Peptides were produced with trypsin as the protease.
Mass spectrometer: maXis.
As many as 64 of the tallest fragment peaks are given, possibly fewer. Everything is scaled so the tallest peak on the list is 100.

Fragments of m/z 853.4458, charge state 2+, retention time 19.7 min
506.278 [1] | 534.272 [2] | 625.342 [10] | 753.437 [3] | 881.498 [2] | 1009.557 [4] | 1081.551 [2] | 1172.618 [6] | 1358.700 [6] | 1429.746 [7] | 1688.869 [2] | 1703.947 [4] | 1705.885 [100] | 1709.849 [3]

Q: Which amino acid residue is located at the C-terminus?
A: The residue is arginine (R).

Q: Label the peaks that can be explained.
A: 625.342 = y6, 753.437 = y7 +K, 881.498 = y8 +Q, 1009.557 = y9 +Q, 1172.618 = y10 +Y, 1358.700 = y11 +W, 1429.746 = y12 +A, 534.272 = b4, 1081.551 = b8, 506.278 = a4, 1705.885 = precursor

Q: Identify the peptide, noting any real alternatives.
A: YLAWYQQKPGQAPR
Estimated probability: 0.99

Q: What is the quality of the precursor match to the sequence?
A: The error is +2.0 ppm relative to the theoretical m/z of 853.4441.

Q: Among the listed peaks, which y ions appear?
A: y6, y7, y8, y9, y10, y11 and y12.

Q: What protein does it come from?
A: Immunoglobulin kappa variable 3D-11 (IGKV3D-11, A0A0A0MRZ8), residues 52 to 65 (other genes whose proteins hold it: 2).

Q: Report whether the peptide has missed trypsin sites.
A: None present.